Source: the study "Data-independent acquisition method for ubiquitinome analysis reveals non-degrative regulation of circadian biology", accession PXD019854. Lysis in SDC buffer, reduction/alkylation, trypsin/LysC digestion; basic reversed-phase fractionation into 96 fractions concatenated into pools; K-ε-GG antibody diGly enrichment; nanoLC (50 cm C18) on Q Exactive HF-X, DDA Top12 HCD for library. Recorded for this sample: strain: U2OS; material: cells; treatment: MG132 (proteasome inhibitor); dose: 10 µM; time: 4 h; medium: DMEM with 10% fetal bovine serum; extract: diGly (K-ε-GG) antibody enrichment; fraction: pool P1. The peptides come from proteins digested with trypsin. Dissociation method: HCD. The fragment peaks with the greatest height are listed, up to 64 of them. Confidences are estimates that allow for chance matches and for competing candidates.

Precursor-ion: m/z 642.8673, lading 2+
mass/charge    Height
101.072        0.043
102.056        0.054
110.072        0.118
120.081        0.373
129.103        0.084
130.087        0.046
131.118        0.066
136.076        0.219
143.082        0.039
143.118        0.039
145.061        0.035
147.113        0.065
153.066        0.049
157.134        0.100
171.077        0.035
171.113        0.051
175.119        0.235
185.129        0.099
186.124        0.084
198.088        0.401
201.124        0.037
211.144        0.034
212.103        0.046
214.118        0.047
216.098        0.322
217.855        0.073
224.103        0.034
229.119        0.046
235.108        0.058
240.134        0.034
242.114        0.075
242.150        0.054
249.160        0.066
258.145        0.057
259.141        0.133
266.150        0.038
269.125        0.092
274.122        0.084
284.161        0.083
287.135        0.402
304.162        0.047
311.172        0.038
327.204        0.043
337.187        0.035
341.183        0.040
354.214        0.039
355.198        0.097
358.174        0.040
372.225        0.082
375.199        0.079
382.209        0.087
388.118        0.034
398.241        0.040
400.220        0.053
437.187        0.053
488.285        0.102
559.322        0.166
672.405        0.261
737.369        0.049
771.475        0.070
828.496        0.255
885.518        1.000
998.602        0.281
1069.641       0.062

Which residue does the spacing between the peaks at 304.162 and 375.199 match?
Gap 71.037: alanine (A), residue mass 71.037.

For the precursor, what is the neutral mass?
1283.720 Da; that is (m/z − 1.00728) times 2.

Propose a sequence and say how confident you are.
GSAALGGVLALAER - near certain

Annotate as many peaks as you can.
{"885.518": "y9", "287.135": "b4", "198.088": "b3-H2O", "216.098": "b3", "998.602": "y10", "672.405": "y6", "828.496": "y8", "175.119": "y1", "559.322": "y5", "259.141": "a4", "488.285": "y4", "157.134": "int. AL-CO", "185.129": "int. AL", "269.125": "b4-H2O", "382.209": "b5-H2O", "372.225": "a5", "375.199": "y3", "771.475": "y7", "1069.641": "y11", "102.056": "immonium E", "242.150": "int. ALG", "400.220": "b5", "171.113": "int. LG", "214.118": "int. GGV", "304.162": "y2", "327.204": "int. LGGV", "358.174": "y3-NH3", "143.082": "int. AA", "143.118": "int. LG-CO", "145.061": "b2"}

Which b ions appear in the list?
b2, b3, b4 and b5.

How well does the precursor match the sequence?
The theoretical m/z is 642.8672, which gives an error of +0.2 ppm.

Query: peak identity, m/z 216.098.
You are looking at b3 at m/z 216.098, which corresponds to the first 3 residues (GSA), charge 1+.

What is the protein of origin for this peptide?
Mitotic-spindle organizing protein 2A (MZT2A, Q6P582), residues 111 to 124.